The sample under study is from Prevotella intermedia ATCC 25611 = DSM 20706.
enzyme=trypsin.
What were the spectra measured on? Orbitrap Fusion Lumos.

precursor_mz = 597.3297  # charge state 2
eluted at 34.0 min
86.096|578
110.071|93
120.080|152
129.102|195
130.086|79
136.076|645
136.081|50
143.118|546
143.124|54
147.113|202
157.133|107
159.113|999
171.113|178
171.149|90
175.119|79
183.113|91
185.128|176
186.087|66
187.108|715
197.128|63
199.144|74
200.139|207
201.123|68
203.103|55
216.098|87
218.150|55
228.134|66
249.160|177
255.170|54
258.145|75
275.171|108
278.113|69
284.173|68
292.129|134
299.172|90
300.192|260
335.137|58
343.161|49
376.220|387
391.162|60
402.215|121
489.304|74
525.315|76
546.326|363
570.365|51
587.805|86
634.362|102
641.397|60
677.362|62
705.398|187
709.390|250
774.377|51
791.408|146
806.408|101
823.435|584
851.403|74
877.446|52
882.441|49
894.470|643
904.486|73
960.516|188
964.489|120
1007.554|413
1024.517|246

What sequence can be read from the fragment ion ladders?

The precursor m/z of 597.3297 at charge 2+ translates to a neutral mass of 1192.645 Da.

y series, C-terminal end first, starting from the mass of water plus a proton (19.018):
y1 147.113: +128.095 = K
y2 218.150: +71.037 = A
y3 275.171: +57.021 = G
y4 376.220: +101.049 = T
y5 489.304: +113.084 = L/I
y6 546.326: +57.022 = G
y7 709.390: +163.064 = Y
y8 823.435: +114.045 = N
y9 894.470: +71.035 = A
y10 1007.554: +113.084 = L/I
From the last y ion up to MH+: 186.10 = a mass that would fit W, or S + V

With a proton (1.007) as the starting point, the b ladder from the N-terminus reads:
b2 187.108: +186.101 = a mass that would fit S + V
b3 300.192: +113.084 = L/I

Result: {186.101}LANYGLTGAK, incomplete where a mass is shown. I and L are not distinguished.

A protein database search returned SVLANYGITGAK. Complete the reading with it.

186.101 = SV (calculated 186.100)
Its calculated mass is 1192.645 Da, and the precursor gives 1192.645.

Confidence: confident
Peak labels: {"y1+": 147.113, "y2+": 218.150, "y3+": 275.171, "y4+": 376.220, "y5+": 489.304, "y6+": 546.326, "y7+": 709.390, "y8+": 823.435, "y9+": 894.470, "y10+": 1007.554, "b2+": 187.108, "b3+": 300.192, "y1-H2O+": 129.102, "y1-NH3+": 130.086, "y2-H2O+": 200.139, "y2-NH3+": 201.123, "y3-NH3+": 258.145, "y8-NH3+": 806.408, "y9-NH3+": 877.446, "a2+": 159.113, "int. LA-CO": 157.133, "int. LA": 185.128, "int. AN": 186.087, "int. NY": 278.113, "int. LAN": 299.172, "int. NYG": 335.137, "imm(L/I)": 86.096, "imm(Y)": 136.076}
Probably co-isolated: AVDGFAAM[+15.9949]VAVK, 2+, precursor 597.81. Ions: b2+ 171.113, b4+ 343.161, y6+ 634.362, y7+ 705.398, y10+ 1024.517